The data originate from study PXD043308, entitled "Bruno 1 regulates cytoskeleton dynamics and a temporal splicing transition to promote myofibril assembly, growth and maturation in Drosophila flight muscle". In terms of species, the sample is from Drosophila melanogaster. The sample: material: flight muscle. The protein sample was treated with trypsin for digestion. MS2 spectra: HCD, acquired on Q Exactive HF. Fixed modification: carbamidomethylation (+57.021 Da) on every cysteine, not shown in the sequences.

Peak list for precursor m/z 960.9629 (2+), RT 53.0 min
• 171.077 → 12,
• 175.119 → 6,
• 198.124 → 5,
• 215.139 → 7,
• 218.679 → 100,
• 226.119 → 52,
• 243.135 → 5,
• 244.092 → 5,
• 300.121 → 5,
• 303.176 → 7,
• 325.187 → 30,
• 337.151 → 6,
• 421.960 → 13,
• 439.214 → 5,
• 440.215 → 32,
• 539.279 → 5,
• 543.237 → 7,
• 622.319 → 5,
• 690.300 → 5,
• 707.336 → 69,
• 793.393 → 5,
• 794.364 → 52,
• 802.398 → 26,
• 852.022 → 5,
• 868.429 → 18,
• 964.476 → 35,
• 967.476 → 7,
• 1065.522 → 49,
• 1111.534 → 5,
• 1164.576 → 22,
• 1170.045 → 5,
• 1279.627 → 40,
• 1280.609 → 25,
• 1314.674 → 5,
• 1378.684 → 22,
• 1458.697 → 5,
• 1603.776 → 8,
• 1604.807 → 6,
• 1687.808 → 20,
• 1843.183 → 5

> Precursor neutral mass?
1919.911 Da, where the mass equals 2 times (m/z − 1.00728).

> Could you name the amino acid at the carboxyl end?
That is lysine (K).

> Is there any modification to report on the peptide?
No, none to report.

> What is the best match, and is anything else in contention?
STEPQVDVTGLSPGNEYK
Est. probability: 99%
Also possible: nothing close

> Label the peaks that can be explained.
171.077 = b(2)-H2O, 198.124 = internal PQ-CO, 226.119 = internal PQ, 244.092 = internal NE, 300.121 = b(3)-H2O, 325.187 = internal PQV, 439.214 = y(3), 440.215 = internal PQVD, 539.279 = internal PQVDV, 543.237 = b(5), 690.300 = y(6)-NH3, 707.336 = y(6), 793.393 = y(15)-H2O 2+, 794.364 = y(7), 802.398 = y(15) 2+, 964.476 = y(9), 1065.522 = y(10), 1164.576 = y(11), 1279.627 = y(12), 1378.684 = y(13), 1603.776 = y(15)

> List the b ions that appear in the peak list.
b5.

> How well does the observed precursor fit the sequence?
The calculated value is m/z 960.9629, and the resulting error is 0.0 ppm.